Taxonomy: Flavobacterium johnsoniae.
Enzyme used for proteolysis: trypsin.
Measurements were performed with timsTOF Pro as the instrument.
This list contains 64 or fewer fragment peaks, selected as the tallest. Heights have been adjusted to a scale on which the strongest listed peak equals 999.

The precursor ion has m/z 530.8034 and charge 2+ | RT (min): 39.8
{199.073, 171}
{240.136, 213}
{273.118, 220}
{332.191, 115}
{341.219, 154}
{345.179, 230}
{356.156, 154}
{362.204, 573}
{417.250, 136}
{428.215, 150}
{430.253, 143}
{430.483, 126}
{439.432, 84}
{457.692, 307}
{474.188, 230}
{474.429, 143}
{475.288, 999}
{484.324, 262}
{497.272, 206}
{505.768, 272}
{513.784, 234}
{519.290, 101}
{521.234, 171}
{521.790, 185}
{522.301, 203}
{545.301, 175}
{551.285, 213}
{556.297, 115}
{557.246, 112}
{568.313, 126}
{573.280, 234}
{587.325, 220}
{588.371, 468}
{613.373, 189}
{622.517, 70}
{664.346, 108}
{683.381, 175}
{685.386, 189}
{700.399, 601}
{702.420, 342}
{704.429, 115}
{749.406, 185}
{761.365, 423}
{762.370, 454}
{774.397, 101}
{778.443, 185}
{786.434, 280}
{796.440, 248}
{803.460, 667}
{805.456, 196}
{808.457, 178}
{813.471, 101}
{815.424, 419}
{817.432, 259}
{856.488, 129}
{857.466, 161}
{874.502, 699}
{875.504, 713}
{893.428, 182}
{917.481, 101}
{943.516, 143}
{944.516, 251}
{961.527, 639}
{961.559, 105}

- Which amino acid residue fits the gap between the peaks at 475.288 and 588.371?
  Observed difference: 113.083. Matching residue: leucine or isoleucine (L/I). Residue mass: 113.084.

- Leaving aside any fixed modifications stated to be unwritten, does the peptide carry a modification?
  The answer is no.

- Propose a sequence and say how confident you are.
  VSATNLLNTK (very high, 99%)

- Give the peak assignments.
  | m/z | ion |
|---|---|
| 362.20 | y3 |
| 475.29 | y4 |
| 588.37 | y5 |
| 702.42 | y6 |
| 803.46 | y7 |
| 874.50 | y8 |
| 961.53 | y9 |
| 345.18 | y3-NH3 |
| 685.39 | y6-NH3 |
| 786.43 | y7-NH3 |
| 856.49 | y8-H2O |
| 857.47 | y8-NH3 |
| 943.52 | y9-H2O |
| 944.52 | y9-NH3 |
| 240.14 | b3-H2O |
| 568.31 | b6-H2O |
| 521.79 | precursor-H2O^2 |
| 341.22 | NLL internal |
| 875.50 | y8 13C |

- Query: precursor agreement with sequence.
  The expected m/z is 530.8035, making the error -0.2 ppm.

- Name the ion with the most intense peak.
  Ion y4 is the peak at m/z 475.288: the last 4 residues (LNTK), charge 1+.